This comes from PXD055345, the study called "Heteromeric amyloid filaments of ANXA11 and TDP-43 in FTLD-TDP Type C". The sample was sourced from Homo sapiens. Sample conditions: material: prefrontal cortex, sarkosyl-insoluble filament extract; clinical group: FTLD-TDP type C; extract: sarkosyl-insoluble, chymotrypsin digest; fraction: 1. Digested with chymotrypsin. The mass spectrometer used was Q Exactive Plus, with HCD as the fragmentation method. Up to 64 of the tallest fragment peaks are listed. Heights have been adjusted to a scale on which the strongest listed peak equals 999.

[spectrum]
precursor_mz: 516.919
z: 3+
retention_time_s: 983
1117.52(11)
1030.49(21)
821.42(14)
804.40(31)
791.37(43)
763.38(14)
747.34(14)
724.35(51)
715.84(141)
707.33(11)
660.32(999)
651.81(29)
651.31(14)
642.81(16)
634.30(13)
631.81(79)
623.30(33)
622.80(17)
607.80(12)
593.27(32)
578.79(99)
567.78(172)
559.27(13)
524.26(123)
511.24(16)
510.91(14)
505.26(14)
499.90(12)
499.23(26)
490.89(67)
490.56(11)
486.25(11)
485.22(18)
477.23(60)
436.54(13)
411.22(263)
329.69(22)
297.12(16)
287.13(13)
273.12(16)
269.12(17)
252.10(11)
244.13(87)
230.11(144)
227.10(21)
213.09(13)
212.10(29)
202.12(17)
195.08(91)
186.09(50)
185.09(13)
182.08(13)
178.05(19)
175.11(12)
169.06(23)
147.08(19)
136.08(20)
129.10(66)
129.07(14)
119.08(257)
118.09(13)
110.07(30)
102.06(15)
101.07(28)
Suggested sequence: TQGQSPEPRTREY
Probability: 99%
Modifications: none; Calculated mass: 1547.7328 Da; Intensity explained: 67%; Backbone bonds with an ion: 7 of 12; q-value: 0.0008; Source protein: UPF0598 protein C8orf82 (C8orf82, Q6P1X6); Taxon: Homo sapiens; Measured neutral mass: 1547.735 Da; Order not shown by the fragments: P6-E7, P8-E12
Ions assigned: {"imm(Q)": 101.07, "imm(E)": 102.06, "imm(Y)": 136.08, "y1": 182.08, "SP internal": 185.09, "QG internal": 186.09, "a2": 202.12, "b2-H2O": 212.10, "b2-NH3": 213.09, "PE internal": 227.10, "b2": 230.11, "b3-H2O": 269.12, "GQS internal": 273.12, "b3": 287.13, "y6(2+)": 411.22, "parent-H2O(3+)": 510.91, "parent-NH3(3+)": 511.24, "y8(2+)": 524.26, "y9-NH3(2+)": 559.27, "y9(2+)": 567.78, "y10-H2O(2+)": 622.80, "y10-NH3(2+)": 623.30, "y10(2+)": 631.81, "y11-H2O(2+)": 651.31, "y11-NH3(2+)": 651.81, "y11(2+)": 660.32, "y12-NH3(2+)": 715.84, "y12(2+)": 724.35, "y6-NH3": 804.40, "y6": 821.42, "y8-NH3": 1030.49}